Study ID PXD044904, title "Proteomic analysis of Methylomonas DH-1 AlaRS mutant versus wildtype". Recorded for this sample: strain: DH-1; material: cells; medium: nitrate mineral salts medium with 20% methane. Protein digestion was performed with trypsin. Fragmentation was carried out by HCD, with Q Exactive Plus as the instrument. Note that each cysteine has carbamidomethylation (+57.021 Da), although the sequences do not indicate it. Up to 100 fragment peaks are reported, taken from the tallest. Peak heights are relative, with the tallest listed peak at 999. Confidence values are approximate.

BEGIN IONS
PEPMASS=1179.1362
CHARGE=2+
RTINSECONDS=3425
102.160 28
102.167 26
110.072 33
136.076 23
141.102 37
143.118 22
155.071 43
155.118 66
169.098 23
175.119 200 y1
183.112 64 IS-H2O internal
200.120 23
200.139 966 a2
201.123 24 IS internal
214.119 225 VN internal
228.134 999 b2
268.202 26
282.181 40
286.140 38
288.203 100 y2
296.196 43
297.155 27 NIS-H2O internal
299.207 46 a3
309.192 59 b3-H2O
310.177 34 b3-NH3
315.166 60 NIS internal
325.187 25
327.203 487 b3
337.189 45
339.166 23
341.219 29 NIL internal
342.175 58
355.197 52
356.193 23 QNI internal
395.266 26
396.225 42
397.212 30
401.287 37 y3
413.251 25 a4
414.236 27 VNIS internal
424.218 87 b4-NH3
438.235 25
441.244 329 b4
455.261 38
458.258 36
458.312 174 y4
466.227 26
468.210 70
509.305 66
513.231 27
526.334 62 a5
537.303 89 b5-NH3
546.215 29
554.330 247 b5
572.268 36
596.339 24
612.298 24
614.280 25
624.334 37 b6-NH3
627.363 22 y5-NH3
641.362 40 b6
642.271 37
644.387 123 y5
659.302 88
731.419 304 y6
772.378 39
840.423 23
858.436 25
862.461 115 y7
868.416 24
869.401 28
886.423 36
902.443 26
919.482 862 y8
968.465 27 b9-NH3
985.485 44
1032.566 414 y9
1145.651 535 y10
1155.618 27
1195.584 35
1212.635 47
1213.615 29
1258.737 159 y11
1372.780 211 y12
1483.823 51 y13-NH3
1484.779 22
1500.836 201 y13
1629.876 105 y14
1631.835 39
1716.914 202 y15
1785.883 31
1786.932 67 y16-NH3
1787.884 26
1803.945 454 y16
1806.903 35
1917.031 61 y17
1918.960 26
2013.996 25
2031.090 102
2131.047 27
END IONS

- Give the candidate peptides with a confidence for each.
  1. NIVNISSEQNILLGMSWGLLR [near certain]

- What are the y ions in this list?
  y1, y2, y3, y4, y5, y6, y7, y8, y9, y10, y11, y12, y13, y14, y15, y16 and y17.